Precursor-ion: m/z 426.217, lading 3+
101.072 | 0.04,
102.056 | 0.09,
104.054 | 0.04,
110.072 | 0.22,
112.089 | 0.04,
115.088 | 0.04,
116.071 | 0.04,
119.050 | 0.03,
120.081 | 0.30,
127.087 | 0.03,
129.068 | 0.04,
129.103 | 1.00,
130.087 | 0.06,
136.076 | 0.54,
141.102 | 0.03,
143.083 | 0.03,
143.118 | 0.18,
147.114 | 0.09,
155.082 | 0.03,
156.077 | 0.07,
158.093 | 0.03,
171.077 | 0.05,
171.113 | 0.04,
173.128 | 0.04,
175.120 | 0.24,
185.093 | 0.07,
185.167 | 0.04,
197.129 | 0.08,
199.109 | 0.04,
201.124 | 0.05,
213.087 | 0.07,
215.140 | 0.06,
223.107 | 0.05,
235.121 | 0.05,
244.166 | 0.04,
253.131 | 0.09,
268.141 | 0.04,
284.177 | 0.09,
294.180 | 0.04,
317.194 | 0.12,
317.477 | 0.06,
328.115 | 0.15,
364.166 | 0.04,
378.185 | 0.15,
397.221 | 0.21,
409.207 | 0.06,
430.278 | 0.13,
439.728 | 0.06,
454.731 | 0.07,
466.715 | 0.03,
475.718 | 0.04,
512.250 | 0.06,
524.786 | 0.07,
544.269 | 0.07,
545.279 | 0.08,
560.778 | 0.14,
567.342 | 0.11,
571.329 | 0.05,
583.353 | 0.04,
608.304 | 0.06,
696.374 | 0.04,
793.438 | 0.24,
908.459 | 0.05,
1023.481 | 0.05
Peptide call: [+57.0215]-VPDDPEHLAAR
Estimated confidence: 85%
Alternatives: -
Mods: carbamidomethylation on the N-terminus | Share of listed intensity explained: 53% | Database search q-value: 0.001 | Protein match: Lambda-crystallin homolog (CRYL1, Q9Y2S2) | Residues: 288-298 | Taxon: Homo sapiens
Explained peaks: imm(E) = 102.056 | imm(H) = 110.072 | imm(R-NH3) = 112.089 | internal-AA-CO = 115.088 | a1 = 129.103 | internal-AA = 143.083 | y1-NH3 = 158.093 | y1 = 175.120 | internal-PD-CO = 185.093 | internal-PD = 213.087 | y5^2 = 284.177 | y3 = 317.194 | internal-PDD = 328.115 | internal-PEH = 364.166 | y7^2 = 397.221 | y4 = 430.278 | y8^2 = 454.731 | y9^2 = 512.250 | y10^2 = 560.778 | y5 = 567.342 | y6 = 696.374 | y7 = 793.438 | y8 = 908.459 | y9 = 1023.481

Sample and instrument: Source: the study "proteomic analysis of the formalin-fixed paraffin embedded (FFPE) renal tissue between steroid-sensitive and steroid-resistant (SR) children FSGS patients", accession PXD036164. Taxonomy: Homo sapiens. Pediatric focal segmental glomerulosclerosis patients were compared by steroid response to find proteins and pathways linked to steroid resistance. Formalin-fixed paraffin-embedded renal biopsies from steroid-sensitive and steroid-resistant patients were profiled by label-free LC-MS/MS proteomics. Recorded for this sample: material: kidney biopsy, formalin-fixed paraffin-embedded; clinical group: focal segmental glomerulosclerosis (children). Protease: trypsin. How were the spectra acquired? On Q Exactive HF, using HCD.